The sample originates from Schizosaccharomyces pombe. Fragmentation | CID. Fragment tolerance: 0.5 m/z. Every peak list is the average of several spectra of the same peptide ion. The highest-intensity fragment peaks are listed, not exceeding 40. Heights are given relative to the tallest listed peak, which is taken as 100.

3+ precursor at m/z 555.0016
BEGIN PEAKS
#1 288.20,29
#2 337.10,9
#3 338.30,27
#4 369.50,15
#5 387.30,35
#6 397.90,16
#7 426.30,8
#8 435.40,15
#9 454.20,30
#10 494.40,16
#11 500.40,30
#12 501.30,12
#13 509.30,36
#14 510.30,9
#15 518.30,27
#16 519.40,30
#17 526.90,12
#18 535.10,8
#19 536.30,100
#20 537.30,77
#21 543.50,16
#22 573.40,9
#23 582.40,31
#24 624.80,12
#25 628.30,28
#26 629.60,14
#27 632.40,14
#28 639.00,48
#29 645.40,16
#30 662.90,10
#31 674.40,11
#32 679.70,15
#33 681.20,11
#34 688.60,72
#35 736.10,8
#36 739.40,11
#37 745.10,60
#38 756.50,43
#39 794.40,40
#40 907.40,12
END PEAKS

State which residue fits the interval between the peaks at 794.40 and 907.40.
The gap amounts to 113.00; the matching residue is leucine or isoleucine (L/I) at residue mass 113.08.

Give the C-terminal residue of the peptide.
Arginine, i.e. R.

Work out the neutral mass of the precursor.
Computed: 1661.983 Da. Method: (m/z − 1.00728) × 3.

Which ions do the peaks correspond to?
288.20 -> y2 +LR, 387.30 -> y3 +V, 500.40 -> y4 +L, 628.30 -> y5 +Q, 756.50 -> y6 +Q, 435.40 -> y7(2+) +I, 662.90 -> y11(2+), 794.40 -> b7, 397.90 -> b7(2+), 907.40 -> b8 +I, 454.20 -> b8(2+), 518.30 -> b9(2+) +Q, 582.40 -> b10(2+) +Q, 639.00 -> b11(2+) +L, 688.60 -> b12(2+) +V, 745.10 -> b13(2+) +L, 426.30 -> y7-H2O(2+), 509.30 -> b9-H2O(2+), 573.40 -> b10-H2O(2+), 736.10 -> b13-H2O(2+), 501.30 -> y4 13C

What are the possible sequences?
- THTLVEIIQQLVLR [confident]

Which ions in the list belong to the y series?
y2, y3, y4, y5, y6, y7 and y11.

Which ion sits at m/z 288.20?
The ion y2 accounts for m/z 288.20: the last 2 residues (LR), charge 1+.